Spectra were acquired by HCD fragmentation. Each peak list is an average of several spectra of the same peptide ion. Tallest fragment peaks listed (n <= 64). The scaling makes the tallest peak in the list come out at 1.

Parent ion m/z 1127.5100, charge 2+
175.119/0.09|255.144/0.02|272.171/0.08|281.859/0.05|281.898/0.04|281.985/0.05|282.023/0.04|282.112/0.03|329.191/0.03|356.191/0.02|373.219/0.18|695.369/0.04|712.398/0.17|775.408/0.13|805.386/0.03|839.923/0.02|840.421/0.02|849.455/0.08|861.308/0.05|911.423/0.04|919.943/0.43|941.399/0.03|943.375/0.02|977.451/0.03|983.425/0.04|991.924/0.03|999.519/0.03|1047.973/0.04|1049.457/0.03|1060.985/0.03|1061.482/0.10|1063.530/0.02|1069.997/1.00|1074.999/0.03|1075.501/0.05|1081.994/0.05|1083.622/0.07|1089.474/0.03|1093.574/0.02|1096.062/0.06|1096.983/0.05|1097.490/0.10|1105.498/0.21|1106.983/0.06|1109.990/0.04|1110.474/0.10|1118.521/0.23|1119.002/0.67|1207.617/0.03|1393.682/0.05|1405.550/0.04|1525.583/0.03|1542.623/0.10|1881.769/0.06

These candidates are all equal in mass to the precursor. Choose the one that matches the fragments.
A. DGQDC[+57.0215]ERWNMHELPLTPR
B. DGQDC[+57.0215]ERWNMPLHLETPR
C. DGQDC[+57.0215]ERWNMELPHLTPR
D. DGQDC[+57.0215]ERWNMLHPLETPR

Best fit: D

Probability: 99%
Peak labels:
- 175.119: y1
- 255.144: y2-17
- 272.171: y2
- 356.191: y3-17
- 373.219: y3
- 695.369: y6-17
- 712.398: y6
- 775.408: y12^2+
- 839.923: y13^2+
- 840.421: y13^2+ iso1
- 849.455: y7
- 861.308: b7
- 911.423: y14-17^2+
- 919.943: y14^2+
- 941.399: b15^2+
- 977.451: y15^2+
- 983.425: b16-17^2+
- 991.924: b16^2+
- 1060.985: y17-18^2+
- 1061.482: y17-17^2+
- 1069.997: y17^2+
- 1093.574: y9
- 1118.521: precursor-18^2+
- 1119.002: precursor-17^2+
- 1207.617: y10
- 1393.682: y11
- 1405.550: b11
- 1525.583: b12-17
- 1542.623: b12
- 1881.769: b15